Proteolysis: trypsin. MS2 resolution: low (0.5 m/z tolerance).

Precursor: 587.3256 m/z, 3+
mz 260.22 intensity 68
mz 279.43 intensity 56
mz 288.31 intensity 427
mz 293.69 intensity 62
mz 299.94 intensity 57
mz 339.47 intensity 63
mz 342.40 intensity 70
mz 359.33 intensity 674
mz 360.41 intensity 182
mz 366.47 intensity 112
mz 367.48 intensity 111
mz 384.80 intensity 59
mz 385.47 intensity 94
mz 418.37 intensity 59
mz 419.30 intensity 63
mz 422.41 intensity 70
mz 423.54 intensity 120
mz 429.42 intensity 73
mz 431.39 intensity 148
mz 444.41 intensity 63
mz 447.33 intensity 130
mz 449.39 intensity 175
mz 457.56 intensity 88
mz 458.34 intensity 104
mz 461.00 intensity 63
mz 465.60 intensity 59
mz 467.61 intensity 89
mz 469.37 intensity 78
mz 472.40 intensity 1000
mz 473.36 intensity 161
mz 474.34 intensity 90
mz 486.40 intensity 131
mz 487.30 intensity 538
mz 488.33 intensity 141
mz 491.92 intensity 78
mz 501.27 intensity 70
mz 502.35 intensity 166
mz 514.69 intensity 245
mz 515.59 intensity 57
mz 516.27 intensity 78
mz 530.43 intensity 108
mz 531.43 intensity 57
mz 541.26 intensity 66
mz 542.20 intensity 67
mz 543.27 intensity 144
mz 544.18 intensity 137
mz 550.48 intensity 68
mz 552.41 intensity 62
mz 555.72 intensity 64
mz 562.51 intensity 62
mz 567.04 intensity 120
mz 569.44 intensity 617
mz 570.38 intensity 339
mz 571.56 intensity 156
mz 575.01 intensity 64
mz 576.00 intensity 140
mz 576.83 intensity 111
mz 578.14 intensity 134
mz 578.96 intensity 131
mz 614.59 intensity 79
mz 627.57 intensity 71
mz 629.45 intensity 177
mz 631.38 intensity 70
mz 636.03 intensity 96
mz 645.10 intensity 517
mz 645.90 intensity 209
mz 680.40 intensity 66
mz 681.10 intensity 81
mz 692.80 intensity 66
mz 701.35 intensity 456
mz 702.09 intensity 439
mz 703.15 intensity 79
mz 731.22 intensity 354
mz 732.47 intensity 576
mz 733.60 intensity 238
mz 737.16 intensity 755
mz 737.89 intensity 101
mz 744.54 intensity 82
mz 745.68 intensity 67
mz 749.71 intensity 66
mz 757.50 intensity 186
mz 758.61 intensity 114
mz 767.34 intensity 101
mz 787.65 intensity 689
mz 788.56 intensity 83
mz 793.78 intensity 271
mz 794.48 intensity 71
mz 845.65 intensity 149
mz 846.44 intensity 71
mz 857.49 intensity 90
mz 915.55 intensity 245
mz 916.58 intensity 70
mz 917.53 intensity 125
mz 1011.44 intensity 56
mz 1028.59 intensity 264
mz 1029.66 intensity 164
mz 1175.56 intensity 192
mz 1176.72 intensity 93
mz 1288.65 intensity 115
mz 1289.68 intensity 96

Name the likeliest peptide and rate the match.
GEIDDVQSAIFLIALR
Match confidence: confident
Next best: none in contention

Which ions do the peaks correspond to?
288.31 = y2 | 342.40 = y3-NH3 | 359.33 = y3 | 360.41 = y3 iso1 | 449.39 = b9-H2O²⁺ | 458.34 = b9²⁺ | 472.40 = y4 | 473.36 = y4 iso1 | 502.35 = y9²⁺ or a5 | 514.69 = b10²⁺ | 530.43 = b5 | 629.45 = b6 | 636.03 = b12-H2O²⁺ | 645.10 = b12²⁺ | 701.35 = b13²⁺ | 731.22 = y13²⁺ | 732.47 = y6 | 733.60 = y6 iso1 | 737.16 = b14²⁺ | 757.50 = b7 | 758.61 = b7 iso1 | 787.65 = y14²⁺ | 793.78 = b15²⁺ | 845.65 = y7 | 915.55 = b9 | 1028.59 = b10 | 1029.66 = b10 iso1 | 1175.56 = b11 | 1176.72 = b11 iso1 | 1288.65 = b12 | 1289.68 = b12 iso1

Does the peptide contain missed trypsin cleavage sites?
Missed cleavages: none.

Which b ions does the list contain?
b5, b6, b7, b9, b10, b11, b12, b13, b14 and b15.

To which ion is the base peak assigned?
mz=472.40; ion=y4; description=the last 4 residues (IALR), charge 1+